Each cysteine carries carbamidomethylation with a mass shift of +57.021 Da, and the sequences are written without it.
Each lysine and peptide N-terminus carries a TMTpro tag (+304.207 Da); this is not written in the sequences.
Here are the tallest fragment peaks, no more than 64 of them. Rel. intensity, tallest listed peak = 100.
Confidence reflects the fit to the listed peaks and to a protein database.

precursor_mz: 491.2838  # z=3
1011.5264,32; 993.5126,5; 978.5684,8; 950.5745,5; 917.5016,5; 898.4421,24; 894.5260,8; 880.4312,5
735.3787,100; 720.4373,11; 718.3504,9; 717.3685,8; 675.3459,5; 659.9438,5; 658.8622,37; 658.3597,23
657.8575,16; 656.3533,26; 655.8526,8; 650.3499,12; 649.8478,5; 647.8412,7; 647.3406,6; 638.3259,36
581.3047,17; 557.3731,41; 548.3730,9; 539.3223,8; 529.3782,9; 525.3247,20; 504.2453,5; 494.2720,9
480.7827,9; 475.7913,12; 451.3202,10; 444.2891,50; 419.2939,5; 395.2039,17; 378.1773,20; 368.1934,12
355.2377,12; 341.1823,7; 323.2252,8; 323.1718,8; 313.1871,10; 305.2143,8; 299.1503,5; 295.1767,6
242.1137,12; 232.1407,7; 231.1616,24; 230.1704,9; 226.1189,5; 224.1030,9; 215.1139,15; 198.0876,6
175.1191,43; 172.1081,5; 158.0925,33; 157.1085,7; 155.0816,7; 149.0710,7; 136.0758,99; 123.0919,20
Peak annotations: 175.12 y1, 232.14 y2, 395.20 y3, 494.27 y4, 581.30 y5, 638.33 y6, 735.38 y7, 368.19 y7(2+), 898.44 y8, 1011.53 y9, 231.16 b1(2+), 978.57 b6, 539.32 b7(2+), 157.11 y1-18, 158.09 y1-17, 215.11 y2-17, 378.18 y3-17, 717.37 y7-18, 718.35 y7-17, 880.43 y8-18, 993.51 y9-18, 557.37 b2-17, 720.44 b3-17, 480.78 b6-18(2+), 950.57 a6, 155.08 int(PG), 224.10 int(PGS-18), 242.11 int(PGS), 341.18 int(PGSV), 504.25 int(PGSVY), 136.08 immonium Y, 305.21 intact tag
Interpretation: RLYPGSVYGR
Certainty: 0.99
PTMs: only the fixed ones
Elemental formula: C61[13C]7H107N17[15N]2O17
Error: +1.9 ppm
Backbone bonds with an ion: 9 of 9
Protein's organism: Mus musculus
Neutral mass: 1470.830 Da

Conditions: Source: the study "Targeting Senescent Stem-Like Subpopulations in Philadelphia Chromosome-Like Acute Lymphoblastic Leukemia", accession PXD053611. The sample under study is from Mus musculus. Experimental condition: run type: fraction series; material: leukemia cells from xenograft; health: CRLF2-rearranged Ph-like B-cell acute lymphoblastic leukemia; treatment: ruxolitinib in vivo; extract: TiO2 phosphopeptide enrichment; mixed channels: ruxolitinib 0, 3, 7, 28, 56 days in two xenograft models; fraction: 16. Digested with trypsin. These are HCD spectra acquired on Q Exactive HF.